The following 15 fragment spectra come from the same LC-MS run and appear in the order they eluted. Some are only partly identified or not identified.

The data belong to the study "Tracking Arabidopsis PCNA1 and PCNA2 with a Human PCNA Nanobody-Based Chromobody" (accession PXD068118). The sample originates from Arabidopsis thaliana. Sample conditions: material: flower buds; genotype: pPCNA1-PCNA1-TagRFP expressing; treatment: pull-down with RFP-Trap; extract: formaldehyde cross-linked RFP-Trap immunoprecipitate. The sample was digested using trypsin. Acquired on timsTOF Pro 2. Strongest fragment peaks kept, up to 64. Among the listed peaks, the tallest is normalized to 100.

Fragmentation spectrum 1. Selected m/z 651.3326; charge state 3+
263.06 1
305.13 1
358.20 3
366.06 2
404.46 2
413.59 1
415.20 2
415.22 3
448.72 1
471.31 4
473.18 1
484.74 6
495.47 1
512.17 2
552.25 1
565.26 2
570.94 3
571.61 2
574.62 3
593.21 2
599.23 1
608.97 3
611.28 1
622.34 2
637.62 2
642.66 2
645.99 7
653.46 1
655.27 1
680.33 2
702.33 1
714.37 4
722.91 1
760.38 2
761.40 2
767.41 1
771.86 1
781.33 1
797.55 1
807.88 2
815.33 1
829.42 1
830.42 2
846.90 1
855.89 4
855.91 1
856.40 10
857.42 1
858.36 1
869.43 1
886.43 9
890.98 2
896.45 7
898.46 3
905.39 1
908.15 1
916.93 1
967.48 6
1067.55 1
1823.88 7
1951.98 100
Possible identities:
1) KLPANDQEAVGNN[Deamidated]EPAKR, likely
2) KLPANDQEAVGN[Deamidated]NEPAKR, unlikely
The doubt is over which residue is modified.
Precursor neutral mass: 1950.976 Da
Explained peaks (top candidate): 471.31 y(4)+ | 358.20 y(6)++ | 829.42 y(7)+ | 886.43 y(8)+ | 771.86 y(14)++ | 855.91 y(16)++ | 570.94 y(16)+++ | 1823.88 y(17)+ | 767.41 b(7)+ | 896.45 b(8)+ | 448.72 b(8)++ | 967.48 b(9)+ | 484.74 y(9)-NH3++ | 846.90 y(16)-H2O++ | 1951.98 parent+

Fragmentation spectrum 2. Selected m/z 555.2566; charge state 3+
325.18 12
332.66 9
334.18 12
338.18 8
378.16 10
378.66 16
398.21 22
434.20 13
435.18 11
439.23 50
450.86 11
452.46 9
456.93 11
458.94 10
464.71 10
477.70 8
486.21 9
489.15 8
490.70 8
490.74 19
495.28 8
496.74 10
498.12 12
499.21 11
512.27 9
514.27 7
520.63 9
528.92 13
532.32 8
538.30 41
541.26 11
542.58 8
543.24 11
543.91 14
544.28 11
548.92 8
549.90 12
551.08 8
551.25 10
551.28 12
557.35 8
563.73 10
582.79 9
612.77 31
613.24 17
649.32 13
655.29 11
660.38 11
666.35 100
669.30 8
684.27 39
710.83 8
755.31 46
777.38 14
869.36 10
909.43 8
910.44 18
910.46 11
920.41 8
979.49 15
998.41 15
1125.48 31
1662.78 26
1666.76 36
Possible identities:
1) IHSDC[Carbamidomethyl]AANQQVTYR selected as M+1, likely
2) IHSDC[Carbamidomethyl]AANQ[Deamidated]QVTYR, unlikely
Deamidation and a 13C precursor both add about 1 Da.
Precursor neutral mass: 1662.748 Da (M+1 peak)
Explained peaks (top candidate): 439.23 y(3)+ | 538.30 y(4)+ | 666.35 y(5)+ | 979.49 y(8)+ | 338.18 b(3)+ | 613.24 b(5)+ | 684.27 b(6)+ | 755.31 b(7)+ | 378.16 b(7)++ | 869.36 b(8)+ | 435.18 b(8)++ | 499.21 b(9)++ | 1125.48 b(10)+ | 612.77 b(11)++ | 649.32 y(5)-NH3+ | 777.38 y(6)-NH3+ | 490.70 b(9)-NH3++ | 548.92 parent-H2O+++ | 378.66 b(7)++ M+1

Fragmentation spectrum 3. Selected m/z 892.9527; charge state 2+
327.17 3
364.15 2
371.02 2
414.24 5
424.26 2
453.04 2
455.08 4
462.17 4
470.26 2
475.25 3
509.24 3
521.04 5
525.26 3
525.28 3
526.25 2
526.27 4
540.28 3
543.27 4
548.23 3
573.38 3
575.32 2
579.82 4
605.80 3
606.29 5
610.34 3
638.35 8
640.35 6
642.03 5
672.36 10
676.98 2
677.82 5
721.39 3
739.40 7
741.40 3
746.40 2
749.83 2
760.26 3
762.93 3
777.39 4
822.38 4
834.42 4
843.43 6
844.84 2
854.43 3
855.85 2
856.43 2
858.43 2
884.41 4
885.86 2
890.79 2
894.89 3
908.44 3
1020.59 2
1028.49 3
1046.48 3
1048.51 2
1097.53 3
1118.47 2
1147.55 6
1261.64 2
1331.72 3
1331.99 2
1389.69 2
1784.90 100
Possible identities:
1) VPEAQITN[Deamidated]SATPTTTPR, probable
Intensity explained: 50%
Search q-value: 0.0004
Precursor neutral mass: 1783.891 Da
Explained peaks: 575.32 y(5)+ | 672.36 y(6)+ | 1147.55 y(11)+ | 843.43 y(16)++ | 525.26 b(5)+ | 638.35 b(6)+ | 739.40 b(7)+ | 854.43 b(8)+ | 1028.49 y(10)-H2O+ | 834.42 y(16)-H2O++ | 721.39 b(7)-H2O+ | 1784.90 parent+

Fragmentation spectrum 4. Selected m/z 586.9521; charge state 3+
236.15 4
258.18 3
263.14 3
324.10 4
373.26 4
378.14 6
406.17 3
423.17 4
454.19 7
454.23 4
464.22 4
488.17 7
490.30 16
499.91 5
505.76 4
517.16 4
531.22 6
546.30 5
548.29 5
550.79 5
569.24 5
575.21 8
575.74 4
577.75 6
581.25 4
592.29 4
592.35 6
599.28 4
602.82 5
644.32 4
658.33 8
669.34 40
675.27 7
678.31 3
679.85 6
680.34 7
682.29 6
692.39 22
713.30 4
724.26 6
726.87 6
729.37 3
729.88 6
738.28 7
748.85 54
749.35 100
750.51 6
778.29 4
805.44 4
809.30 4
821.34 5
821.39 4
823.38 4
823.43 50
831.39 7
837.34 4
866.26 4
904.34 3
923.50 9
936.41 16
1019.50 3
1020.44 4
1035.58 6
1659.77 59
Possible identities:
1) VYC[Carbamidomethyl]N[Deamidated]GELVMTTGGTKK, probable
Intensity explained: 40%
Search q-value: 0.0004
Precursor neutral mass: 1757.834 Da
Explained peaks: 490.30 y(5)+ | 692.39 y(7)+ | 823.43 y(8)+ | 1035.58 y(10)+ | 748.85 y(14)++ | 1659.77 y(15)+ | 263.14 b(2)+ | 423.17 b(3)+ | 724.26 b(6)+ | 837.34 b(7)+ | 936.41 b(8)+ | 258.18 y(2)-NH3+ | 602.82 y(12)-NH3++ | 821.39 y(15)-H2O++ | 324.10 int(YC[Carbamidomethyl])

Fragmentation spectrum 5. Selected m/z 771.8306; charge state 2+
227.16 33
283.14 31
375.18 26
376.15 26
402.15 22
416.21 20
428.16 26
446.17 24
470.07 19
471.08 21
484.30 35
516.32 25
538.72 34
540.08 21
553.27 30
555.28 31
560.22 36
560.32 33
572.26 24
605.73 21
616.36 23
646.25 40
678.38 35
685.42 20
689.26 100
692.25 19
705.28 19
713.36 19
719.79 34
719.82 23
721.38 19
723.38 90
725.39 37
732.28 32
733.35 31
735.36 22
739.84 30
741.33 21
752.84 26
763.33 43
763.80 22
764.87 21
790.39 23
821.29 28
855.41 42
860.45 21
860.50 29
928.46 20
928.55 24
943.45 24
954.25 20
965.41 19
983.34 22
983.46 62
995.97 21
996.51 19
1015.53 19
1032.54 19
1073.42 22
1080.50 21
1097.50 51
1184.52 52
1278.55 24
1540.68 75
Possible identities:
1) [Delta:H(2)C(2)]-SGGMSNEMYNTVAR, unlikely
Precursor neutral mass: 1541.647 Da
Explained peaks: 560.32 y(5)+ | 723.38 y(6)+ | 983.46 y(8)+ | 1097.50 y(9)+ | 1184.52 y(10)+ | 446.17 b(5)+ | 560.22 b(6)+ | 689.26 b(7)+ | 428.16 b(5)-H2O+ | 763.33 parent-NH3++

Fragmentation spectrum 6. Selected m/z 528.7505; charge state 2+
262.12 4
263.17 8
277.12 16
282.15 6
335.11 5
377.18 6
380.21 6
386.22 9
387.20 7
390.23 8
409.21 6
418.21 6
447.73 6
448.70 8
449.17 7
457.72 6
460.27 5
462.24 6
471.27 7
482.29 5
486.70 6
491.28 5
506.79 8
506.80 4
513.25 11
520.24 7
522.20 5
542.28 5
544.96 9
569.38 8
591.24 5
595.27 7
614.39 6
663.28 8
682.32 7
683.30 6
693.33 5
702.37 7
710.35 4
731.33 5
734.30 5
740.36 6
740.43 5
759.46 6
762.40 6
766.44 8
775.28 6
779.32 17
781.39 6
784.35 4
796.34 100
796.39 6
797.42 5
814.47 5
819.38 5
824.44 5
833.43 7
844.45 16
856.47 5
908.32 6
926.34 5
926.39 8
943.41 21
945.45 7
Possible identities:
1) LFNSGN[Deamidated]FEK, probable
Intensity explained: 32%
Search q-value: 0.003
Precursor neutral mass: 1055.486 Da
Explained peaks: 595.27 y(5)+ | 682.32 y(6)+ | 796.34 y(7)+ | 943.41 y(8)+ | 462.24 b(4)+ | 779.32 y(7)-NH3+ | 926.39 y(8)-NH3+ | 520.24 parent-NH3++

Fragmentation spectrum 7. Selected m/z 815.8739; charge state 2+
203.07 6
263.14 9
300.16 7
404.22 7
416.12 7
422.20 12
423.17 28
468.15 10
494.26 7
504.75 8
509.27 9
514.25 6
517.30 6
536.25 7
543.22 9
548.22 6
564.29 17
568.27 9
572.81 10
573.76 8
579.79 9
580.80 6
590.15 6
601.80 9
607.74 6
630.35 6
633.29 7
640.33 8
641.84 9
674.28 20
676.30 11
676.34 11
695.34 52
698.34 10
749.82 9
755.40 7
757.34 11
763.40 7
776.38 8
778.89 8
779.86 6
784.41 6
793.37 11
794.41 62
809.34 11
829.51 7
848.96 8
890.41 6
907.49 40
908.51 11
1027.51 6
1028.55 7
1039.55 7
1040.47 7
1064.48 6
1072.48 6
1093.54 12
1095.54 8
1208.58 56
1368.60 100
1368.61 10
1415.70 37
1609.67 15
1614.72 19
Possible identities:
1) VYC[Carbamidomethyl]N[Deamidated]GELVMTTGGTK, confident
Intensity explained: 35%
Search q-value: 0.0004
Precursor neutral mass: 1629.733 Da
Explained peaks: 564.29 y(6)+ | 695.34 y(7)+ | 794.41 y(8)+ | 907.49 y(9)+ | 1093.54 y(11)+ | 1208.58 y(12)+ | 1368.61 y(13)+ | 423.17 b(3)+ | 676.30 y(13)-NH3++ | 757.34 y(14)-H2O++ | 300.16 int(GEL)

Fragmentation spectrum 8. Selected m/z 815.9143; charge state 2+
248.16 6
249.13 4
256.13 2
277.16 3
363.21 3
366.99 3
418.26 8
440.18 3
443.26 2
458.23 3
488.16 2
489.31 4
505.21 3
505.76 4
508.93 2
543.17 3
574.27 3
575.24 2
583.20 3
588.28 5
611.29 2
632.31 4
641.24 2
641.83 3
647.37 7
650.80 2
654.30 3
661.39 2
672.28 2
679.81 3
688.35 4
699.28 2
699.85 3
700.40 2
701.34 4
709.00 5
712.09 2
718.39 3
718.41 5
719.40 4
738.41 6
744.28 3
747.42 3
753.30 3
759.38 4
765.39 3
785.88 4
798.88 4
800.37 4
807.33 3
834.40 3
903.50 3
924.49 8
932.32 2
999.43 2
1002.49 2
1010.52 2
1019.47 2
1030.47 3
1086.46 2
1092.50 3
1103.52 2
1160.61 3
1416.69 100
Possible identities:
1) TLPADSNN[Deamidated]VASAAGITK, unlikely
2) TLPADSN[Deamidated]NVASAAGITK, unlikely
The doubt is over which residue is modified.
Precursor neutral mass: 1629.814 Da
Explained peaks (top candidate): 248.16 y(2)+ | 418.26 y(4)+ | 489.31 y(5)+ | 647.37 y(7)+ | 718.41 y(8)+ | 1416.69 y(15)+ | 765.39 y(16)++ | 700.40 y(8)-H2O+ | 699.85 y(15)-H2O++

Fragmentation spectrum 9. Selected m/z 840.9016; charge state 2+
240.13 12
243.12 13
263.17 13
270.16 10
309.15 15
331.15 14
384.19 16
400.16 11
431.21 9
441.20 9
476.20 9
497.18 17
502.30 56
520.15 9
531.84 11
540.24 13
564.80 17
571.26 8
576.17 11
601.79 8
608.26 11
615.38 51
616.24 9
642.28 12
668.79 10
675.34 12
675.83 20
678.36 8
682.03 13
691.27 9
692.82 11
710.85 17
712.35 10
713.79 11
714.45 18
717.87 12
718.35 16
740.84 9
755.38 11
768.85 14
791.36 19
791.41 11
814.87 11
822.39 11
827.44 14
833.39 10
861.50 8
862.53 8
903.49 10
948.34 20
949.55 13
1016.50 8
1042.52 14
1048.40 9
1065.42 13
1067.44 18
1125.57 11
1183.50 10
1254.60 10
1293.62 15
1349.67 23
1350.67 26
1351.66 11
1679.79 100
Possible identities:
1) VC[Carbamidomethyl]AGN[Deamidated]DN[Deamidated]SFVILNQK, unlikely
2) VC[Carbamidomethyl]AGNDN[Deamidated]SFVILNQK selected as M+1, unlikely
3) VC[Carbamidomethyl]AGN[Deamidated]DNSFVILNQK selected as M+1, unlikely
Deamidation and a 13C precursor both add about 1 Da.
Precursor neutral mass: 1679.789 Da
Explained peaks (top candidate): 502.30 y(4)+ | 615.38 y(5)+ | 714.45 y(6)+ | 861.50 y(7)+ | 1293.62 y(11)+ | 1350.67 y(12)+ | 675.83 y(12)++ | 791.36 y(14)++ | 331.15 b(3)+ | 1048.40 b(10)-H2O+

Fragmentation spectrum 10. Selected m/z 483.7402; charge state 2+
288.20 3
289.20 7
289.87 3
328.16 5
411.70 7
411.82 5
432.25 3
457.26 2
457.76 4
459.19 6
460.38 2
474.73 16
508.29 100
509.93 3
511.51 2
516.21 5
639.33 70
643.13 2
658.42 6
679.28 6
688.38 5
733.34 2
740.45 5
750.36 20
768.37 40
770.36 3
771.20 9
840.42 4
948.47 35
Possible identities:
1) [Formyl]-VAEMGYIR, probable
Intensity explained: 71%
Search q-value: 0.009
Precursor neutral mass: 965.466 Da
Explained peaks: 288.20 y(2)+ | 508.29 y(4)+ | 639.33 y(5)+ | 768.37 y(6)+ | 328.16 b(3)+ | 459.19 b(4)+ | 516.21 b(5)+ | 679.28 b(6)+ | 750.36 y(6)-H2O+ | 474.73 parent-H2O++

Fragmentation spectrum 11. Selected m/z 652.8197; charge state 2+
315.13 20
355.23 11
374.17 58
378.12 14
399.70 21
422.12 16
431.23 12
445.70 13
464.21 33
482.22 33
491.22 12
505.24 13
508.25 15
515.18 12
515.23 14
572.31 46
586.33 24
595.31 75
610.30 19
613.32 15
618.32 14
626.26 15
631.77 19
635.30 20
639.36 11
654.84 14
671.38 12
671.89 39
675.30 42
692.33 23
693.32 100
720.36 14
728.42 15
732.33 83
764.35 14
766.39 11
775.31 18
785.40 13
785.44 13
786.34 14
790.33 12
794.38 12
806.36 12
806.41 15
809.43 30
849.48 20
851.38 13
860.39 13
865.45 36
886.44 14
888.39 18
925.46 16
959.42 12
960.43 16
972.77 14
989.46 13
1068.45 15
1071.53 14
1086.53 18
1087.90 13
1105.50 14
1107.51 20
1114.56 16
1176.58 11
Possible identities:
1) VVPFEPGSC[Carbamidomethyl]LAQ selected as M+1, possible
Precursor neutral mass: 1303.625 Da (M+1 peak)
Explained peaks: 491.22 y(4)+ | 732.33 y(7)+ | 1105.50 y(10)+ | 572.31 b(5)+ | 1086.53 b(10)+

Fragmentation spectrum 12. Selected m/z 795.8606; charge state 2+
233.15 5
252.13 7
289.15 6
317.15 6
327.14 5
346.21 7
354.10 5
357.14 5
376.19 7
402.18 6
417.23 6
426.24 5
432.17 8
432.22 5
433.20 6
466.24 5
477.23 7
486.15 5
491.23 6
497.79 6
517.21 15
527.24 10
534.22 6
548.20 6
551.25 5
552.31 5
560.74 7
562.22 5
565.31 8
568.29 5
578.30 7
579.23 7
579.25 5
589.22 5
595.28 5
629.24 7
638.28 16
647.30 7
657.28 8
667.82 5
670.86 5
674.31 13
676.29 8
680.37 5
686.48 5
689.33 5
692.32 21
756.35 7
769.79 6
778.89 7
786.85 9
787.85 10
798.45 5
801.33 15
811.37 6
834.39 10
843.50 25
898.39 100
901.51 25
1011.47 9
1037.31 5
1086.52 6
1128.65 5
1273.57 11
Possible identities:
1) TNTDFLPYN[Deamidated]GDGFK selected as M+1, likely
Precursor neutral mass: 1589.707 Da (M+1 peak)
Explained peaks: 466.24 y(4)+ | 638.28 y(6)+ | 801.33 y(7)+ | 898.39 y(8)+ | 1011.47 y(9)+ | 1273.57 y(11)+ | 432.17 b(4)+ | 579.23 b(5)+ | 692.32 b(6)+ | 562.22 b(5)-NH3+ | 674.31 b(6)-H2O+ | 289.15 a(3)+ | 786.85 parent-NH3++ | 376.19 int(DFL) | 477.23 int(TDFL) | 548.20 int(PYN[Deamidated]GD)

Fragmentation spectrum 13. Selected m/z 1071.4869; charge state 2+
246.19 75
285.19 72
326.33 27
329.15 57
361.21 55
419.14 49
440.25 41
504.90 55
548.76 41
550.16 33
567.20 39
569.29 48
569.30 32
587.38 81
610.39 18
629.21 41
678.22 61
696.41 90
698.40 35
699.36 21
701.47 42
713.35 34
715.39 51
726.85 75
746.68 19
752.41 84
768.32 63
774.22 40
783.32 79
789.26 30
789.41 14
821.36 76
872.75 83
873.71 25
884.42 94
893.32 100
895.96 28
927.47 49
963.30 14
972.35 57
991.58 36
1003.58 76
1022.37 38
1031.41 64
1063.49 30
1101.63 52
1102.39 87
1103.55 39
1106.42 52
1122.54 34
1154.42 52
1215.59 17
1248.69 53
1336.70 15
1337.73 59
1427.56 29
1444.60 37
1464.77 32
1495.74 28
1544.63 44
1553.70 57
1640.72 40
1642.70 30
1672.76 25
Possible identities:
1) C[Carbamidomethyl]EMEQQSQ[Deamidated]EYQILLDVK, likely
2) C[Carbamidomethyl]EMEQQ[Deamidated]SQEYQILLDVK, unlikely
The doubt is over which residue is modified.
Precursor neutral mass: 2140.959 Da
Explained peaks (top candidate): 246.19 y(2)+ | 361.21 y(3)+ | 587.38 y(5)+ | 991.58 y(8)+ | 1336.70 y(11)+ | 1464.77 y(12)+ | 550.16 b(4)+ | 678.22 b(5)+ | 893.32 b(7)+ | 1022.37 b(8)+ | 789.26 b(6)-NH3+

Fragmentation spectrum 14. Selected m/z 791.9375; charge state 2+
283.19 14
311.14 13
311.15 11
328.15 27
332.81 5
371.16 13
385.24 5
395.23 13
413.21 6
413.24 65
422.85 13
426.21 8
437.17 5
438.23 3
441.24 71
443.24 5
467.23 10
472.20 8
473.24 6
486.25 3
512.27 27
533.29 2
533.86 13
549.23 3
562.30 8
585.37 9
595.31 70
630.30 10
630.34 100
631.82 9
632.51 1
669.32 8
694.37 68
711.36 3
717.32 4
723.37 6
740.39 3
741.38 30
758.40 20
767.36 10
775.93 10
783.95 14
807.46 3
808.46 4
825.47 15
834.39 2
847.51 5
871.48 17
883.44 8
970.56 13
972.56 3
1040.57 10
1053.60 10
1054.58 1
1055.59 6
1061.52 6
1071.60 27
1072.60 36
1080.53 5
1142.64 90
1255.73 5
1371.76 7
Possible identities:
1) [Delta:H(2)C(2)]-VSDIATVLQPGDTLK, probable
Intensity explained: 68%
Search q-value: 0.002
Precursor neutral mass: 1581.860 Da
Explained peaks: 533.29 y(5)+ | 630.34 y(6)+ | 758.40 y(7)+ | 871.48 y(8)+ | 970.56 y(9)+ | 1071.60 y(10)+ | 1142.64 y(11)+ | 1255.73 y(12)+ | 328.15 b(3)+ | 441.24 b(4)+ | 512.27 b(5)+ | 825.47 b(8)+ | 740.39 y(7)-H2O+ | 741.38 y(7)-NH3+ | 1053.60 y(10)-H2O+ | 1054.58 y(10)-NH3+ | 595.31 b(6)-H2O+ | 694.37 b(7)-H2O+ | 807.46 b(8)-H2O+ | 413.24 a(4)+ | 371.16 int(PGDT) | 385.24 int(IATV)

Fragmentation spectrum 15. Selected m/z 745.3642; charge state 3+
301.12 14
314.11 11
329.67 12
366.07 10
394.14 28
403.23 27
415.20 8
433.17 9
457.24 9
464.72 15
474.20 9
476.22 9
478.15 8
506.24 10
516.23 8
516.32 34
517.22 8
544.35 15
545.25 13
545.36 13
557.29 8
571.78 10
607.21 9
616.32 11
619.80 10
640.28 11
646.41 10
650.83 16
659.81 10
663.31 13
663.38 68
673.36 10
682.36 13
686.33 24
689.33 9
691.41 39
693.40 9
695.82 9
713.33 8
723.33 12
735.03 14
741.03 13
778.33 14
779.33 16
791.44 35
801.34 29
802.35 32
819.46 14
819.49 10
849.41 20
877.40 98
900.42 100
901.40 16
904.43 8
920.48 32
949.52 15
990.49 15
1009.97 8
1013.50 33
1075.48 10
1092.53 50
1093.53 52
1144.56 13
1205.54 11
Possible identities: not identified
Precursor neutral mass: 2233.071 Da